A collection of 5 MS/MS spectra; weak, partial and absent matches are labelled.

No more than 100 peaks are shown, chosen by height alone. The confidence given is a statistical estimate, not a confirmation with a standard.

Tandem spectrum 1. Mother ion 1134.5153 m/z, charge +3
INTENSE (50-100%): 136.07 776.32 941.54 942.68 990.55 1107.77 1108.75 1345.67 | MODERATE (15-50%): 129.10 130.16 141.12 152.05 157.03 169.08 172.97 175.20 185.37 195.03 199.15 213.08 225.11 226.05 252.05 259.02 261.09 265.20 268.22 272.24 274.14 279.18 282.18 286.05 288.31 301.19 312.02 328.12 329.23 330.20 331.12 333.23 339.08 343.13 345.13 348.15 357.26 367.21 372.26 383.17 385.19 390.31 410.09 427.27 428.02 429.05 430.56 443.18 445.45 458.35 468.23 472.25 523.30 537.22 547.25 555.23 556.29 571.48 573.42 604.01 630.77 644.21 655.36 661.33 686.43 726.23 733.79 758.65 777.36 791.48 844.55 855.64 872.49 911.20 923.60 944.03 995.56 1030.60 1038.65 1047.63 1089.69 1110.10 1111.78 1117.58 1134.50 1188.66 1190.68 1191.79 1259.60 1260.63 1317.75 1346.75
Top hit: none found

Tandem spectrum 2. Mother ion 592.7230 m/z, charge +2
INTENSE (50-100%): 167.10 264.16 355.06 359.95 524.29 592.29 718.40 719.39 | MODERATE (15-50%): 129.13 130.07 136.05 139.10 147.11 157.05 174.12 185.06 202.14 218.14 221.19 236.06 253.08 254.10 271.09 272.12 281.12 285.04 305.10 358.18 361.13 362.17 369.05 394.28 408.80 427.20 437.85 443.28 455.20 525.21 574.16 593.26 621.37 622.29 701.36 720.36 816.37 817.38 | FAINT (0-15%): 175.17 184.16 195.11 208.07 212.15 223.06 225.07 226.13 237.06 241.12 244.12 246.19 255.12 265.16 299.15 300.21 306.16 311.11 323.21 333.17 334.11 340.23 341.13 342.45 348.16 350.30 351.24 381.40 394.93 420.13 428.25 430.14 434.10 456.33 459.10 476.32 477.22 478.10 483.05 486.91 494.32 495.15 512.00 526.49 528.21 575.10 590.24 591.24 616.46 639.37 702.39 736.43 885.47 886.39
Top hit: NSS[+79.9663]PPPS[+79.9663]PNK
How sure: 80%
Could also be: NS[+79.9663]SPPPS[+79.9663]PNK (prob. 15%)
The fragments leave the site open.
Assignments (best match): 129.13 y1-H2O, 147.11 y1, 174.12 a2, 184.16 b2-H2O, 185.06 b2-NH3, 202.14 b2, 244.12 y2-NH3, 271.09 b3-H3PO4, 340.23 y3-H2O, 358.18 y3, 369.05 b3, 408.80 y7^2, 427.20 y4-H3PO4, 428.25 y4-H3PO4 iso1, 443.28 y8-H3PO4^2, 524.29 y5-H3PO4, 525.21 y4, 621.37 y6-H3PO4, 622.29 y5, 718.40 y7-H3PO4, 719.39 y6, 720.36 y6 iso1, 816.37 y7, 817.38 y7 iso1, 885.47 y8-H3PO4

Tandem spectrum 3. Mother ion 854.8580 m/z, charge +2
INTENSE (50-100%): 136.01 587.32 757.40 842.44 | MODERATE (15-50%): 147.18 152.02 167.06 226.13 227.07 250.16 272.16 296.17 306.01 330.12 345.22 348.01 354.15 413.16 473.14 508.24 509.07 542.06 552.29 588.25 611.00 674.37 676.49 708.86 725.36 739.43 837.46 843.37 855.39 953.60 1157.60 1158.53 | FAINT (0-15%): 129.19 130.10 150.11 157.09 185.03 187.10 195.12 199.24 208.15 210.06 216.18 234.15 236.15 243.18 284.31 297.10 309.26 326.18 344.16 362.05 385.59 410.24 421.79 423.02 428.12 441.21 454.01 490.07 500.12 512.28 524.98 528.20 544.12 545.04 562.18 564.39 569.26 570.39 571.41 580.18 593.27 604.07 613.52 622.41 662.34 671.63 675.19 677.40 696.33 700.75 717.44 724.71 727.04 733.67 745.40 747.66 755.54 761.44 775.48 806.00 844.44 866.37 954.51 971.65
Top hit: ASS[+79.9663]PEGEEPASPQQSK
How sure: 85%
Could also be: AS[+79.9663]SPEGEEPASPQQSK (prob. 15%)
The fragments leave the site open.
Assignments (best match): 129.19 y1-H2O, 147.18 y1, 216.18 y2-H2O, 234.15 y2, 326.18 b3, 345.22 y3-NH3, 362.05 y3, 423.02 b4, 552.29 b5, 587.32 y5, 588.25 y5 iso1, 674.37 y6, 675.19 y6 iso1, 745.40 y7, 806.00 parent-H3PO4^2, 842.44 y8, 843.37 y8 iso1, 866.37 b9-H3PO4, 971.65 y9, 1157.60 y11

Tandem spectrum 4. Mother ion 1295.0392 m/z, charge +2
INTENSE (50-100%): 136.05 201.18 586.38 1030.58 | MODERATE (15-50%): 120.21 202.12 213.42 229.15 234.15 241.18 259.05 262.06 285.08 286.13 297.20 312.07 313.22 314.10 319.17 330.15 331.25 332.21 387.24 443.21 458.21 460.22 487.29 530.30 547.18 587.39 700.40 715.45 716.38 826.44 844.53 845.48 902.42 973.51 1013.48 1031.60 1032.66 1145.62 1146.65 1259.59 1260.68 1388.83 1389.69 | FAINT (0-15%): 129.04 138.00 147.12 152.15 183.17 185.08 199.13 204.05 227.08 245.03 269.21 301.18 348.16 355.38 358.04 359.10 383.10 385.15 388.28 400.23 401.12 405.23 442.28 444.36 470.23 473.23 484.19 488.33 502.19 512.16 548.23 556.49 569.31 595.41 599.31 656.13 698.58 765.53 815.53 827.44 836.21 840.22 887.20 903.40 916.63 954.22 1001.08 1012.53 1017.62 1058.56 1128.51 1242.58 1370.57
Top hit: DLFNGLDS[+79.9663]EEENDGEEEVRPSK picked at isotope +1
How sure: 80%
Could also be: DLFN[+0.9840]GLDS[+79.9663]EEENDGEEEVRPSK (prob. 20%)
A deamidated peptide is hard to tell from a heavier isotope of the unmodified one.
Assignments (best match): 120.21 Imm-F, 147.12 y1, 201.18 a2, 229.15 b2, 234.15 y2, 331.25 y3, 348.16 a3, 473.23 b4-NH3, 487.29 y4, 530.30 b5-NH3, 547.18 b5, 586.38 y5, 587.39 y5 iso1, 715.45 y6, 716.38 y6 iso1, 826.44 y7-H2O, 844.53 y7, 845.48 y7 iso1, 973.51 y8 or b9-H3PO4, 1012.53 y9-H2O or y17-H2O^2, 1013.48 y9-NH3, 1030.58 y9, 1031.60 y9 iso1, 1128.51 y10-NH3, 1145.62 y10, 1146.65 y10 iso1, 1242.58 y11-NH3, 1259.59 y11, 1260.68 y11 iso1

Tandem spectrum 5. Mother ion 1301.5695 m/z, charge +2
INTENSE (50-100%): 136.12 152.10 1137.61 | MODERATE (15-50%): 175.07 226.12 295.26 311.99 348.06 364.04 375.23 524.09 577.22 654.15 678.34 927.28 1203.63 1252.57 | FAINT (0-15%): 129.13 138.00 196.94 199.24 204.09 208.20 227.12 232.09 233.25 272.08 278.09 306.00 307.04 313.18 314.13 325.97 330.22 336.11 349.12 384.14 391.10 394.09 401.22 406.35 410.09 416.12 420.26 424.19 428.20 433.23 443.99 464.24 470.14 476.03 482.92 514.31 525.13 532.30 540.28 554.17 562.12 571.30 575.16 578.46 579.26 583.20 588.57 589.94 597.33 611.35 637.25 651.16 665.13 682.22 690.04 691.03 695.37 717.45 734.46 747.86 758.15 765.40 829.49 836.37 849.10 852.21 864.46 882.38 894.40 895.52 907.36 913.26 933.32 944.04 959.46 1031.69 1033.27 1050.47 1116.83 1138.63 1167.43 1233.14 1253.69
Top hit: SANQS[+79.9663]PQSVGGSGIDSGVESTSDSLR
How sure: 65%
Could also be: SANQSPQSVGGS[+79.9663]GIDSGVESTSDSLR (prob. 25%); S[+79.9663]ANQSPQSVGGSGIDSGVESTSDSLR (prob. 10%)
The fragments leave the site open.
Assignments (best match): 175.07 y1, 375.23 y3, 384.14 b4-NH3, 401.22 b4, 470.14 b5-H3PO4, 577.22 y5, 637.25 a6, 665.13 b6, 678.34 y6, 695.37 b7-H3PO4, 765.40 y7, 894.40 y8, 1050.47 y10, 1137.61 y11, 1138.63 y11 iso1, 1252.57 y12 or b14-H3PO4

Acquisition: The biological source of the sample is Mus musculus. The peptides were measured on Orbitrap Fusion Lumos. The fragment scans are low resolution (about ±0.5 m/z).